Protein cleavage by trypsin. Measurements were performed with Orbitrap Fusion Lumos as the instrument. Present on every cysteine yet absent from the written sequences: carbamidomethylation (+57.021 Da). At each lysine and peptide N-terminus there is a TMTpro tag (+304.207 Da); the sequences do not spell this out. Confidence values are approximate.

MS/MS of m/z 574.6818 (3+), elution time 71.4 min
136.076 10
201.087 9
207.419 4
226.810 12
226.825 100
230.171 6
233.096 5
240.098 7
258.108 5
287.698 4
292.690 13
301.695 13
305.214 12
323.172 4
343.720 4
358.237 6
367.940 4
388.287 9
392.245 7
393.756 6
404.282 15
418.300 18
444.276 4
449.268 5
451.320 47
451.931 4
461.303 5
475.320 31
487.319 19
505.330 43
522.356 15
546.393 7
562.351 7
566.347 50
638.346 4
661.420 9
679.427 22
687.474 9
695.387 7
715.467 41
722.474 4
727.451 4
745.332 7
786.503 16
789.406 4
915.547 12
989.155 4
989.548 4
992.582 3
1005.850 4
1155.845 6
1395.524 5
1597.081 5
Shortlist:
  LSPIAEQLDK 0.99
Modifications: only the fixed ones; Formula: C65[13C]14H134N14[15N]4O23; Calculated mass: 1721.0220 Da; Error: +0.9 ppm
Annotated peaks:
451.32: y1 +K
566.35: y2 +D
679.43: y3 +L
418.30: b1 +L
505.33: b2 +S
715.47: b4 +PI
786.50: b5 +A
915.55: b6 +E
661.42: y3-H2O
487.32: b2-H2O
687.47: a4
201.09: int AE
240.10: int EQ-H2O
258.11: int EQ
305.21: tag ion